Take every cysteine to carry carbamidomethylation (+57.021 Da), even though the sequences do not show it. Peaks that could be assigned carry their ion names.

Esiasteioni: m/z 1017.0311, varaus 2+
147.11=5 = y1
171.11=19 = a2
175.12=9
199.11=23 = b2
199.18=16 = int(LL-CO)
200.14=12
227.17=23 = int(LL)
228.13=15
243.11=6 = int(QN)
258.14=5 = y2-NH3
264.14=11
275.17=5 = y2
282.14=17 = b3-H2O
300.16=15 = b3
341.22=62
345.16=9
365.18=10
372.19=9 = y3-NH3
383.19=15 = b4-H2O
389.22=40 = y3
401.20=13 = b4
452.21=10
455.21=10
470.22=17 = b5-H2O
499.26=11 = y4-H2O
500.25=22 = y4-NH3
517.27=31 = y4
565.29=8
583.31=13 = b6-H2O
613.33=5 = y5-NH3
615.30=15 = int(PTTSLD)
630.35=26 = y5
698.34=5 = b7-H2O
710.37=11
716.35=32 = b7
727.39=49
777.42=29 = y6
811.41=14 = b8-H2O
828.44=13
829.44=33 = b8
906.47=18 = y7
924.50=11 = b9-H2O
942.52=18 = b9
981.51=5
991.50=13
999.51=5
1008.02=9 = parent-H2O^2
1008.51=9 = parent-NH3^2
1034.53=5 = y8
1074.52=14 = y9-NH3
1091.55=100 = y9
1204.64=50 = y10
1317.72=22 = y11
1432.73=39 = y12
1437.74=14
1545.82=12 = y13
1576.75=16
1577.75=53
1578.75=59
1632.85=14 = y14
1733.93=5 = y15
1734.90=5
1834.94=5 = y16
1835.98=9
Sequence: TPTTSLDLLGQEFLQNQK
ID confidence: confident, 99%
Modifications: none
Chemical formula: C89H145N23O31
Precursor mass error: -0.0 ppm
Explained intensity: 66%
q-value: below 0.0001
Protein match: ADP-ribosylation factor-binding protein GGA1 (NEMVEDRAFT_v1g240781, A7RUG6)
Protein positions: 491-508
Protein's organism: Nematostella vectensis
Measured neutral mass: 2032.048 Da

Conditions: Sampled organism(s): Nematostella vectensis. Digestion of the proteins employed trypsin. Instrument and fragmentation method: Q Exactive, HCD.